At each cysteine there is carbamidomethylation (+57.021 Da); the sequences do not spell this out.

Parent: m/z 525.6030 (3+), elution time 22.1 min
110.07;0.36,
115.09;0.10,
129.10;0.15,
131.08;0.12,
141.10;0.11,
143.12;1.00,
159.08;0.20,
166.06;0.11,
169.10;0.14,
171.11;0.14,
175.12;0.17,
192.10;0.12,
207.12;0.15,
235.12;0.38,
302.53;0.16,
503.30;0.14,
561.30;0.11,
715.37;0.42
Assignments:
y1	175.12
y4	503.30
y6	715.37
b2	171.11
a2	143.12
int(SA-CO)	131.08
int(PA-CO)	141.10
int(SA)	159.08
int(PA)	169.10
int(PH-CO)	207.12
int(PH)	235.12
imm(H)	110.07
Putative IDs:
1. AVSAEPAPHPDQVTR	very likely
Formula: C67H107N21O23 | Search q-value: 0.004 | Neutral mass: 1573.787 Da | Order not fixed by the main ion series: A1-V2, S3-H9, P10-D11, Q12-T14

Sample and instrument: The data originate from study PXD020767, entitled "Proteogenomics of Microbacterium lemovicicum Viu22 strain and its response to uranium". The biological material was derived from Microbacterium sp. LEw-1055. Sample details: strain: Viu22. Digestion was done with trypsin. The spectra were recorded on Q Exactive HF.